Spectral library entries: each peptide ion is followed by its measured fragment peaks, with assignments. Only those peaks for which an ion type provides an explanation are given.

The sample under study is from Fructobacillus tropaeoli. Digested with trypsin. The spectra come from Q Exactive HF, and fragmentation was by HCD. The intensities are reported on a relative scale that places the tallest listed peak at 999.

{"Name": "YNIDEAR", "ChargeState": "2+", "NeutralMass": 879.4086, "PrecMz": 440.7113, "mzs": [84.045,86.097,88.040,102.055,112.087,136.076,158.092,175.119,229.127,245.077,246.156,250.118,261.087,278.113,357.188,375.198,473.201,490.225,603.308,700.324,717.353], "intensities": [20,194,13,26,17,999,40,115,22,15,200,37,64,150,20,167,13,164,145,39,73], "assignment": ["Imm-E-H2O","Imm-L/I","Imm-D","Imm-E","Imm-R-NH3","Imm-Y","y1-NH3","y1","y2-NH3","internal-DE","y2","a2","b2-NH3","b2","y3-H2O","y3","y4-NH3","y4","y5","y6-NH3","y6"]}
Match confidence: secure